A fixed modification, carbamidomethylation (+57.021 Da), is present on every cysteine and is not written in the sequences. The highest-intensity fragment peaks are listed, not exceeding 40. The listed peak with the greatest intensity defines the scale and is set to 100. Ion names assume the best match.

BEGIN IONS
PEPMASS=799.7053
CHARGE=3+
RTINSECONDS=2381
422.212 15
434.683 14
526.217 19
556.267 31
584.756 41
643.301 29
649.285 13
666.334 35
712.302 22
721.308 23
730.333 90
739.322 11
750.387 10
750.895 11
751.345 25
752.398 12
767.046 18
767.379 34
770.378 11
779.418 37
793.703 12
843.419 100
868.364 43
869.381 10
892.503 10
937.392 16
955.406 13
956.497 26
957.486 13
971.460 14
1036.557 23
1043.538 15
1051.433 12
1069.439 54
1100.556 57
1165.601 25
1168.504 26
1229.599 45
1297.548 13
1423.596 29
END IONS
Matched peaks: 556.267 [y(4)]; 643.301 [y(5)]; 730.333 [y(6)]; 843.419 [y(7)]; 422.212 [y(7)²⁺]; 956.497 [y(8)]; 1043.538 [y(9)]; 1100.556 [y(10)]; 1229.599 [y(11)]; 739.322 [b(7)]; 868.364 [b(8)]; 434.683 [b(8)²⁺]; 1069.439 [b(10)]; 1168.504 [b(11)]; 584.756 [b(11)²⁺]; 1297.548 [b(12)]; 721.308 [b(14)²⁺]; 666.334 [y(6)-CH4SO]; 779.418 [y(7)-CH4SO]; 892.503 [y(8)-CH4SO]; 1036.557 [y(10)-CH4SO]; 1165.601 [y(11)-CH4SO]; 770.378 [b(8)-H3PO4]; 937.392 [b(9)-H2O]; 971.460 [b(10)-H3PO4]; 1051.433 [b(10)-H2O]; 526.217 [b(10)-H2O²⁺]; 1423.596 [b(14)-H2O]; 712.302 [b(14)-H2O²⁺]; 767.046 [precursor-H3PO4³⁺]; 793.703 [precursor-H2O³⁺]; 767.379 [precursor-H3PO4³⁺ isotope]
Best match: RSS(ph)AGSLESNVEGSIISSPHM(ox)R, 35% / RS(ph)SAGSLESNVEGSIISSPHM(ox)R, 35% / RSSAGS(ph)LESNVEGSIISSPHM(ox)R, 30%
These differ only in where the modification sits.
Observed mass: 2396.094 Da

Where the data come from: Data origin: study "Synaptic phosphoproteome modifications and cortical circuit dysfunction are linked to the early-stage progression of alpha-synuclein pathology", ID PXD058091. The sample is from Mus musculus. The sample: strain: C57; material: sensorimotor cortex homogenate; treatment: alpha-synuclein preformed fibrils; time: 3 months post-injection; extract: phosphopeptide enrichment (PolyMAC). Peptides were generated by digestion with trypsin. For these measurements the instrument was Orbitrap Fusion Lumos and fragmentation was done by HCD.